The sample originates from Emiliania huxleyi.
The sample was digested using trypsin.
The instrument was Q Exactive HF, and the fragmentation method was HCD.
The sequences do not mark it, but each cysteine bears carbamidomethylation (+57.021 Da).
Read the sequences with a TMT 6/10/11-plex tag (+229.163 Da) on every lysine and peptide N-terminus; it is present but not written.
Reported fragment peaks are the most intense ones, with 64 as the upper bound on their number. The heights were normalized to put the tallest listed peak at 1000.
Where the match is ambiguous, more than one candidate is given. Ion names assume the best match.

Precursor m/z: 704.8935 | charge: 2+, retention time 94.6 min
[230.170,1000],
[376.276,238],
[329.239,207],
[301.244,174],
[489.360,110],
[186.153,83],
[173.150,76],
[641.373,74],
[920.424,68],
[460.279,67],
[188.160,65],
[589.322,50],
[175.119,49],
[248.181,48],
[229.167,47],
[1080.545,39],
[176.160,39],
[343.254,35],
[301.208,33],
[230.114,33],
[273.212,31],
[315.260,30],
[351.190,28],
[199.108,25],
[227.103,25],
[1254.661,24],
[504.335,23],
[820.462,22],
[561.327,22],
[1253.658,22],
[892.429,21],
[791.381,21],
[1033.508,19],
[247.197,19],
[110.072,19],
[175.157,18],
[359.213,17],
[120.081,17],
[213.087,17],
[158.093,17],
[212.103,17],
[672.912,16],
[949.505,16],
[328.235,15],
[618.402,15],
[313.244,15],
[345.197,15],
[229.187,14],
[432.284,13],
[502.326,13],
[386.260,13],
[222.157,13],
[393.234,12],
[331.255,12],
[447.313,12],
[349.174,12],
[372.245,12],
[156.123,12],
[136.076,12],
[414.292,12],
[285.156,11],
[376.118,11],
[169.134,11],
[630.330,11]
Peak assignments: 376.276 (y1 +K), 489.360 (y2 +L), 618.402 (y3 +E), 820.462 (y5 +DS), 949.505 (y6 +E), 1080.545 (y7 +M), 329.239 (b1 +V), 460.279 (b2 +M), 589.322 (b3 +E), 791.381 (b5 +DS), 920.424 (b6 +E), 1033.508 (b7 +L), 301.244 (a1), 432.284 (a2), 561.327 (a3), 892.429 (a6), 376.118 (int. MED), 230.170 (whole tag)
Peptide: VMEDSELK
How sure: 99%
Elemental formula: C55[13C]8H107N11[15N]2O20S
Calculated monoisotopic mass: 1407.7685 Da
Precursor error: +2.8 ppm
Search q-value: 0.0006
Observed mass: 1407.772 Da